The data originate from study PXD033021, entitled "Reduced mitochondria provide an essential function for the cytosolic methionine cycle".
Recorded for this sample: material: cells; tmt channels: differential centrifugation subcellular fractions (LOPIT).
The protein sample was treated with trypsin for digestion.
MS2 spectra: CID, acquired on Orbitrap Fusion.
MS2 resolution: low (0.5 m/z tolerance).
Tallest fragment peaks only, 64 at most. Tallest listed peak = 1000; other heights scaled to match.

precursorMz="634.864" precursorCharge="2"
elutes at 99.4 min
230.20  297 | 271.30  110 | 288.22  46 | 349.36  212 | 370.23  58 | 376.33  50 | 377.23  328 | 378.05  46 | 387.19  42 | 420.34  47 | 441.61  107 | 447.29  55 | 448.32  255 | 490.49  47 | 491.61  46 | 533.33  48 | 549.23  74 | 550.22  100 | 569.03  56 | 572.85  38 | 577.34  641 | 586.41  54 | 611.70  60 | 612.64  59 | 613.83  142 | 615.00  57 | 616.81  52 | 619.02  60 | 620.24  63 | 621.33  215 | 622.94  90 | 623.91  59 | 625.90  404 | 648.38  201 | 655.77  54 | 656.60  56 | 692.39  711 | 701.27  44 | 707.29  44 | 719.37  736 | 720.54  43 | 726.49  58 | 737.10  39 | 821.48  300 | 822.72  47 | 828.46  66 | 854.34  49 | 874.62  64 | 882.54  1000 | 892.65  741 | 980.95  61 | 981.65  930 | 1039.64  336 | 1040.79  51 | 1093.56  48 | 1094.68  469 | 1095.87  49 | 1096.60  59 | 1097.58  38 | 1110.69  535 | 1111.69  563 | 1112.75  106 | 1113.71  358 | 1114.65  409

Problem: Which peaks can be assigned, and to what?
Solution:
- 271.30: y2-NH3
- 288.22: y2
- 349.36: a1
- 370.23: y3-NH3
- 377.23: b1
- 378.05: b1 13C
- 387.19: y3
- 420.34: a2
- 448.32: b2
- 533.33: y4-NH3
- 550.22: y4
- 577.34: b3
- 621.33: y5
- 625.90: p-H2O²⁺
- 648.38: b4
- 692.39: y6
- 719.37: b5
- 720.54: b5 13C
- 821.48: y7
- 882.54: b6
- 892.65: y8
- 981.65: b7
- 1094.68: b8
- 1095.87: b8 13C

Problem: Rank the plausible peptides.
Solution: (tmt)-FAEAAYVIR
Probability correct: 0.99

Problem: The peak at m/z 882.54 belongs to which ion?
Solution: The ion at m/z 882.54 is b6, corresponding to the first 6 residues (FAEAAY), charge 1+.

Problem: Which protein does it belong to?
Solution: Glycogen debranching enzyme (PAPYR_5993, A0ABQ8UKS1), residues 67 to 75.

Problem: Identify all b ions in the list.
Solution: b1, b2, b3, b4, b5, b6, b7 and b8.

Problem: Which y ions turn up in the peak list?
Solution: y2, y3, y4, y5, y6, y7 and y8.